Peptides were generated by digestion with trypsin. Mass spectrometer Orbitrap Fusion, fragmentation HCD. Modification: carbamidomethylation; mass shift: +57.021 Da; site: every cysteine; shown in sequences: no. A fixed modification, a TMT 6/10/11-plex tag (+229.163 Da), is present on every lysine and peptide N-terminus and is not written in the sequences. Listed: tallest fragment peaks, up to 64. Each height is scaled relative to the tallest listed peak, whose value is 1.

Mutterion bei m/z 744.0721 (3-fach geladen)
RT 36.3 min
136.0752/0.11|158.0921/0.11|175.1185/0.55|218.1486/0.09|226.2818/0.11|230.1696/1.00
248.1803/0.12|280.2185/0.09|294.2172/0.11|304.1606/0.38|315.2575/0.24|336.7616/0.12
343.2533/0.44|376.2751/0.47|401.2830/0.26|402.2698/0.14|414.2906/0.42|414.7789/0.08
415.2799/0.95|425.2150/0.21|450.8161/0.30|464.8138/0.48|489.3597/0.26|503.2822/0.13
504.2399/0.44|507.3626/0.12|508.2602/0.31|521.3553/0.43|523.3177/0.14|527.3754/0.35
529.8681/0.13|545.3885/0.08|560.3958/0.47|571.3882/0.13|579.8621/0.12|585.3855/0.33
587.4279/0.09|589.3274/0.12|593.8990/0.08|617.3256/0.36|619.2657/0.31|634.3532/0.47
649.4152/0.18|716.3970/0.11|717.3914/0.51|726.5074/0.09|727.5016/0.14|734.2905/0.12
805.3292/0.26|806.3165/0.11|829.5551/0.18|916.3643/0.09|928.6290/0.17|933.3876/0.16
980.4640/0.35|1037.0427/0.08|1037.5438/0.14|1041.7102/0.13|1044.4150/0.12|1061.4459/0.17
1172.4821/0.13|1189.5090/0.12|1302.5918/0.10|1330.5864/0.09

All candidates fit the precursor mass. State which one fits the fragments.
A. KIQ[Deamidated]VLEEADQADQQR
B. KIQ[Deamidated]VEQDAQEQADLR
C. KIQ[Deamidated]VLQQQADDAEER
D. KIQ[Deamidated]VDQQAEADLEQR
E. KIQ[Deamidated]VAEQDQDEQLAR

Final answer: C, KIQ[Deamidated]VLQQQADDAEER. Matches (b and y ions) = 11 for A, 8 for B, 20 for C, 8 for D and 8 for E.

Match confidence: near certain
Interpreted peaks: 175.12 is y(1), 304.16 is y(2), 504.24 is y(4), 619.27 is y(5), 734.29 is y(6), 805.33 is y(7), 933.39 is y(8), 1061.45 is y(9), 1189.51 is y(10), 1302.59 is y(11), 587.43 is b(1), 294.22 is b(1)++, 829.56 is b(3), 415.28 is b(3)++, 928.63 is b(4), 464.81 is b(4)++, 1041.71 is b(5), 521.36 is b(5)++, 585.39 is b(6)++, 649.42 is b(7)++, 158.09 is y(1)-NH3, 916.36 is y(8)-NH3, 1044.42 is y(9)-NH3, 1172.48 is y(10)-NH3, 230.17 is whole tag